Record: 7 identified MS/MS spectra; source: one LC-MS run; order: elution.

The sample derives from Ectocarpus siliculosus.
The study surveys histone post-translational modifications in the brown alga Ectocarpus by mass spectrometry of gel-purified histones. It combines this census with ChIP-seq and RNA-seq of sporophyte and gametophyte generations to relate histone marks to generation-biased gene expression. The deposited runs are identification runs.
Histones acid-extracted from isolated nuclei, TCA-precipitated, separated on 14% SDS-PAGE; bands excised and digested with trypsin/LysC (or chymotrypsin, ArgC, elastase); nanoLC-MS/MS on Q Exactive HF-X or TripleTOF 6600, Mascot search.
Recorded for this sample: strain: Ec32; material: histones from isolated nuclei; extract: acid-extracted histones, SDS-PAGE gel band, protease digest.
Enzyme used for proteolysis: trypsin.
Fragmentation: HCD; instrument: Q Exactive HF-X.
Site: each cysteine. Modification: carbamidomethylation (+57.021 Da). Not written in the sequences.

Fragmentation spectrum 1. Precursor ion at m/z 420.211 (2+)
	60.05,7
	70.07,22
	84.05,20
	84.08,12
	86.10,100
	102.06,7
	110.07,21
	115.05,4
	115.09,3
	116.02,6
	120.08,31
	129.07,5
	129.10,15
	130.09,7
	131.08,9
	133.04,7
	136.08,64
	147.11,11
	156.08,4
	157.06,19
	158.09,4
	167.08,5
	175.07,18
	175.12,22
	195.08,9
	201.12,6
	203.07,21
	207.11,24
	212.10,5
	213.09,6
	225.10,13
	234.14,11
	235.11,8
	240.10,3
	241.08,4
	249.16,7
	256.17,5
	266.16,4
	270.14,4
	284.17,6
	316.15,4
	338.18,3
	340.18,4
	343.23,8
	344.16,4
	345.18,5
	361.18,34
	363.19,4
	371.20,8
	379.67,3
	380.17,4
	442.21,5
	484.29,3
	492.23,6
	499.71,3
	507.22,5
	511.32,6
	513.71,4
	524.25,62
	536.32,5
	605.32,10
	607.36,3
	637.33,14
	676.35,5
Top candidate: YAIEESK
P(correct): 0.99
Mods: none | Elemental formula: C37H58N8O14 | Backbone bonds with an ion: 6 of 6 | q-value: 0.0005 | Protein match: D-3-phosphoglycerate dehydrogenase (PDGH, D7FLK7)
Fragment ions: 60.05: imm(S), 84.05: imm(E-H2O), 84.08: imm(K-NH3), 86.10: imm(L/I), 102.06: imm(E), 129.10: y(1)-H2O, 130.09: y(1)-NH3, 136.08: imm(Y), 147.11: y(1), 207.11: a(2), 234.14: y(2), 235.11: b(2), 345.18: y(3)-H2O, 363.19: y(3), 492.23: y(4), 605.32: y(5), 676.35: y(6)

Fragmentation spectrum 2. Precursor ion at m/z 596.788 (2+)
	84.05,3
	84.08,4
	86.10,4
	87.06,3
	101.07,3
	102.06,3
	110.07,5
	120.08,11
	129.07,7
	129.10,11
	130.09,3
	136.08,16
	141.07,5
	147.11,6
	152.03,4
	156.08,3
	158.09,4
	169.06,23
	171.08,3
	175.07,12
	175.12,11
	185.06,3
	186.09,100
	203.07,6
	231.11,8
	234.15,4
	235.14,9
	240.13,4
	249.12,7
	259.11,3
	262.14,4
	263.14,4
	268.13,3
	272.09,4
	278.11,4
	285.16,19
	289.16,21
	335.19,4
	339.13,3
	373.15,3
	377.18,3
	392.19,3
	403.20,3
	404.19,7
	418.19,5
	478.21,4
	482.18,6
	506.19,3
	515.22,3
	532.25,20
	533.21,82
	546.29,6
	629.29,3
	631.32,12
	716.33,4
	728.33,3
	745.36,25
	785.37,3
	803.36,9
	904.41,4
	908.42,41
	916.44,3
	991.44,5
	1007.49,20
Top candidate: GQVYNVQDNR
P(correct): 0.99
Mods: none | Elemental formula: C49H77N17O18 | Backbone bonds with an ion: 8 of 9 | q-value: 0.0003 | Protein match: 38 kDa ribosome-associated protein (38, D8LDG3)
Fragment ions: 84.05: imm(Q-NH3), 87.06: imm(N), 101.07: imm(Q), 136.08: imm(Y), 158.09: a(2), 169.06: b(2)-NH3, 175.12: y(1), 186.09: b(2), 235.14: int. VY-CO, 263.14: int. VY, 268.13: b(3)-NH3, 278.11: int. YN, 285.16: b(3), 289.16: y(2), 377.18: int. VYN, 404.19: y(3), 515.22: y(4)-NH3, 532.25: y(4), 631.32: y(5), 728.33: y(6)-NH3, 745.36: y(6), 904.41: b(8), 908.42: y(7), 1007.49: y(8)
Another precursor seems to contribute: DSSTSSYMTSK [z=2] - 147.11: y(1), 203.07: b(2), 234.15: y(2), 335.19: y(3), 629.29: y(5), 716.33: y(6), 803.36: y(7), 991.44: y(9)

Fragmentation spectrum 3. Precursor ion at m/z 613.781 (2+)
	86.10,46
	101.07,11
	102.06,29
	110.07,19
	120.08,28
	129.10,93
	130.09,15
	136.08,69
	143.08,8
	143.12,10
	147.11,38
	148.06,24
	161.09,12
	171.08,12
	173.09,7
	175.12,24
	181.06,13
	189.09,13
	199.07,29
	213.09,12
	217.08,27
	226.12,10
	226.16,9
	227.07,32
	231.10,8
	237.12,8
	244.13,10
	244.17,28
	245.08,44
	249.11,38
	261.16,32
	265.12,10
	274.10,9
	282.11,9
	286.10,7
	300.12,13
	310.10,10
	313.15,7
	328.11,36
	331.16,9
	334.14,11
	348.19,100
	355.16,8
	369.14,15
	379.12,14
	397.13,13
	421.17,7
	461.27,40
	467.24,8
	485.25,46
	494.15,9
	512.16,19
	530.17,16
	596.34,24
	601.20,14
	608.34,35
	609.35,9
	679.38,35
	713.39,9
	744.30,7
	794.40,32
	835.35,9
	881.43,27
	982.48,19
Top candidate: EDTSDAFISNK
P(correct): 0.99
Mods: none | Elemental formula: C51H79N13O22 | Backbone bonds with an ion: 9 of 10 | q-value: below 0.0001 | Protein match: hydroxymethylbilane synthase (PBGD, D7FMY2)
Fragment ions: 86.10: imm(L/I), 102.06: a(1), 120.08: imm(F), 129.10: y(1)-H2O, 130.09: y(1)-NH3, 147.11: y(1), 161.09: int. TS-CO, 171.08: int. TS-H2O, 189.09: int. TS, 217.08: a(2), 227.07: b(2)-H2O, 244.13: y(2)-NH3, 245.08: b(2), 261.16: y(2), 274.10: int. SDA, 328.11: b(3)-H2O, 331.16: y(3)-NH3, 334.14: int. DAF, 348.19: y(3), 421.17: int. SDAF, 461.27: y(4), 530.17: b(5)-H2O, 608.34: y(5), 679.38: y(6), 794.40: y(7), 881.43: y(8), 982.48: y(9)

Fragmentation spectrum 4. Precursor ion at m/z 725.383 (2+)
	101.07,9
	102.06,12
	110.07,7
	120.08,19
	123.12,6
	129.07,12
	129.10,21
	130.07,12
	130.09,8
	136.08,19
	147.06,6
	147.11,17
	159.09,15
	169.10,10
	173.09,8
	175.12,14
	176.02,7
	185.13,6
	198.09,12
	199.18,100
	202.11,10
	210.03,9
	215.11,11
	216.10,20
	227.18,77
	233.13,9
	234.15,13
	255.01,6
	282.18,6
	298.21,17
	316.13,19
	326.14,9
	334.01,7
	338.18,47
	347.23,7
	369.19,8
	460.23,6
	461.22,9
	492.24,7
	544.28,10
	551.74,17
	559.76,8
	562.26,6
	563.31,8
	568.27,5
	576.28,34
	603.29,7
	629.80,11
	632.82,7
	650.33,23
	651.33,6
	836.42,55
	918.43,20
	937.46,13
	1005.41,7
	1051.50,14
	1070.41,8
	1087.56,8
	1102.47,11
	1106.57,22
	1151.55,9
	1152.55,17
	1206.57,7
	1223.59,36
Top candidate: ILATNTWSSELSK
P(correct): 0.99
Mods: none | Elemental formula: C64H104N16O22 | Backbone bonds with an ion: 10 of 12 | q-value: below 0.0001 | Protein match: UDP-glucose 6-dehydrogenase (UGD, D7FGR7)
Fragment ions: 102.06: imm(E), 129.10: y(1)-H2O, 130.09: y(1)-NH3, 147.11: y(1), 159.09: imm(W), 173.09: int. AT, 185.13: int. LA, 198.09: int. TN-H2O, 199.18: a(2), 216.10: int. TN, 227.18: b(2), 234.15: y(2), 298.21: b(3), 347.23: y(3), 460.23: y(8)-H2O++, 563.31: y(5), 603.29: y(11)-H2O++, 650.33: y(6), 836.42: y(7), 937.46: y(8), 1051.50: y(9), 1152.55: y(10), 1206.57: y(11)-NH3, 1223.59: y(11)

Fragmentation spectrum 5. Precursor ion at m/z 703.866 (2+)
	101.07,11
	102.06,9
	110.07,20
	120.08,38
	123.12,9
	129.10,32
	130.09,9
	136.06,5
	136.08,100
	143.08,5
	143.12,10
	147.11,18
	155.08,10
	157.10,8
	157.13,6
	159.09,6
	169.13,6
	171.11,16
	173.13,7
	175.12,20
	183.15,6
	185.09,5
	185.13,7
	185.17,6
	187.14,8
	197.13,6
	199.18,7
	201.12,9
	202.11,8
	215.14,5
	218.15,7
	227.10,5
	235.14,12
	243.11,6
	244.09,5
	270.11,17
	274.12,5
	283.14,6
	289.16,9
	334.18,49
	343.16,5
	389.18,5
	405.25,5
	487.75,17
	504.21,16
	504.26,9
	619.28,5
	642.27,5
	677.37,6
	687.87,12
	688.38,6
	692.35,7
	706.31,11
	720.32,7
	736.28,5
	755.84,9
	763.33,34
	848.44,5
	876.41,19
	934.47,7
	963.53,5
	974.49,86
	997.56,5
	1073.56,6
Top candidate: GLYVPGQMWLSR
P(correct): 0.90
Mods: none | Elemental formula: C65H99N17O16S | Backbone bonds with an ion: 5 of 11 | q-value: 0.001 | Protein match: Signal peptidase complex catalytic subunit SEC11 (Sec11, D8LRQ0)
Fragment ions: 101.07: imm(Q), 136.08: imm(Y), 143.12: a(2), 159.09: imm(W), 171.11: b(2), 175.12: y(1), 283.14: int. PGQ, 334.18: b(3), 487.75: y(8)++, 692.35: y(5), 974.49: y(8), 1073.56: y(9)
Another precursor seems to contribute: GVQDSEEFDLIIGSDGANSR [z=3] - 157.10: b(2), 619.28: y(6), 706.31: y(7), 763.33: y(8), 876.41: y(9)

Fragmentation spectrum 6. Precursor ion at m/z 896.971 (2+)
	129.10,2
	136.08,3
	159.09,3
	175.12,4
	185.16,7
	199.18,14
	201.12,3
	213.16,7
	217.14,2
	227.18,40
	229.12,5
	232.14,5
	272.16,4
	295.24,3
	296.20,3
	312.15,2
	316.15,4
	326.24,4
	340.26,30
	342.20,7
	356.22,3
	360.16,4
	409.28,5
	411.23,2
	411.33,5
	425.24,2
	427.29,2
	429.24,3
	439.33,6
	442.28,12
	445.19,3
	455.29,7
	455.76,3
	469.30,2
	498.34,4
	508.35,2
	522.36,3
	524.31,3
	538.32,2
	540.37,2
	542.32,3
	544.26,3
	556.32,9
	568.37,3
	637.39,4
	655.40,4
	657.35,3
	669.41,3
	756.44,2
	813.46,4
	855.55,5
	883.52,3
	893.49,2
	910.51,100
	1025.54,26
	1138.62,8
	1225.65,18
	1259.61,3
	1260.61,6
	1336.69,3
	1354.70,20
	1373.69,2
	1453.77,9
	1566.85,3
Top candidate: IMDVTSSGM(+15.99)PFLPLLR
P(correct): 0.90
Mods: oxidation on M9 | Elemental formula: C80H133N19O23S2 | Backbone bonds with an ion: 4 of 15 | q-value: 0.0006 | Protein match: RxLR effector candidate protein (Esi_0007_0147, D8LRS8)
Fragment ions: 175.12: y(1), 217.14: a(2), 360.16: b(3), 498.34: y(4), 855.55: y(7)
Another precursor seems to contribute: LLLVESLDPGSINPIGR [z=2] - 227.18: b(2), 232.14: y(2), 340.26: b(3), 439.33: b(4), 442.28: y(4), 556.32: y(5), 568.37: b(5), 655.40: b(6), 756.44: y(7), 813.46: y(8), 883.52: b(8), 910.51: y(9), 1025.54: y(10), 1138.62: y(11), 1225.65: y(12), 1354.70: y(13), 1453.77: y(14), 1566.85: y(15)

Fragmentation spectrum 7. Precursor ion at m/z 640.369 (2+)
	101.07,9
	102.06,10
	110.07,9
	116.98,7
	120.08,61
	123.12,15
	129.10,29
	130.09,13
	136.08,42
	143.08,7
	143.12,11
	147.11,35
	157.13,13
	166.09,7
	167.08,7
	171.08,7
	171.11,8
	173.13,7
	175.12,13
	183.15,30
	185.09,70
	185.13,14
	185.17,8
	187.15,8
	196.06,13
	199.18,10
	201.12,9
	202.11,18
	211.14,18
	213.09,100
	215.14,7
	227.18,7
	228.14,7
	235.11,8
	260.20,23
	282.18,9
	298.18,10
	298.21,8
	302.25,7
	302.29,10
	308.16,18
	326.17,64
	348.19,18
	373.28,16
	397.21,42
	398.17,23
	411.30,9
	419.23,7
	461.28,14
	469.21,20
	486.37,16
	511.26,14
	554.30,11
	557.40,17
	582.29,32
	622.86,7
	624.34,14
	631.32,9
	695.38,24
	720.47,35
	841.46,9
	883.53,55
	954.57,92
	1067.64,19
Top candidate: DPIAYYALLLK
P(correct): 0.99
Mods: none | Elemental formula: C63H98N12O16 | Backbone bonds with an ion: 9 of 10 | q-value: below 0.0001 | Protein match: Annexin (Esi_0133_0048, D7FJE4)
Fragment ions: 129.10: y(1)-H2O, 130.09: y(1)-NH3, 136.08: imm(Y), 147.11: y(1), 157.13: int. IA-CO, 183.15: int. PI-CO, 185.09: a(2), 185.13: int. IA, 199.18: int. LL-CO, 211.14: int. PI, 213.09: b(2), 227.18: int. LL, 235.11: int. AY, 260.20: y(2), 282.18: int. PIA, 298.18: a(3), 298.21: int. ALL, 308.16: b(3)-H2O, 326.17: b(3), 348.19: int. IAY, 373.28: y(3), 397.21: b(4), 398.17: int. AYY, 411.30: int. ALLL, 461.28: int. YALL, 469.21: int. AYYA, 486.37: y(4), 511.26: int. IAYY, 557.40: y(5), 720.47: y(6), 883.53: y(7), 954.57: y(8), 1067.64: y(9)